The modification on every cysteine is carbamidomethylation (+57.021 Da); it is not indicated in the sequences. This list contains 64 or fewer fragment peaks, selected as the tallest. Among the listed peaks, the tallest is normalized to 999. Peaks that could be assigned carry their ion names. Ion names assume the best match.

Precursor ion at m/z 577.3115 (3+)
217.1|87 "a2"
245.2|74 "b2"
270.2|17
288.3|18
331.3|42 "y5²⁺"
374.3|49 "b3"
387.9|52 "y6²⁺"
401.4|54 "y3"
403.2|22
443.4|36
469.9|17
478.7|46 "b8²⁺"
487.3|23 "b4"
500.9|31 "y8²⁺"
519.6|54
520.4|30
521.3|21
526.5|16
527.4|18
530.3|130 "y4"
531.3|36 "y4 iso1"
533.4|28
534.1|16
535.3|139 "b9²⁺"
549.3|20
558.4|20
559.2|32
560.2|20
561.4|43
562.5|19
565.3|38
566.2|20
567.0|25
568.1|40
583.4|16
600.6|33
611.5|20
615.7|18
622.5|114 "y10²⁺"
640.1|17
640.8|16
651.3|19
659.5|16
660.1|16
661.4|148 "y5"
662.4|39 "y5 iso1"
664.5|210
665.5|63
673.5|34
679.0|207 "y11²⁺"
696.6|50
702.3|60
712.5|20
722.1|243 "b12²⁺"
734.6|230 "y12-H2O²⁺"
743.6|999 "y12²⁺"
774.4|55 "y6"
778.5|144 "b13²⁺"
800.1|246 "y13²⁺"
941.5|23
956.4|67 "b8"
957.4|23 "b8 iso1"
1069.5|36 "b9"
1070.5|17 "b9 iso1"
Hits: {"MLEIKDPELMELLR": "secure"}
PTMs: none | Monoisotopic mass: 1728.9154 Da | Matched intensity: 74% | Backbone bonds with an ion: 11 of 13 | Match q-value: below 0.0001 | Measured neutral mass: 1728.913 Da | Order taken from the database: K5-D6, P7-E8

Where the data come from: The sample originates from Magallana gigas. Sample details: material: gill mitochondria; extract: phosphoprotein-enriched mitochondrial proteins. Peptides were generated by digestion with trypsin. The fragment scans are low resolution (about ±0.5 m/z).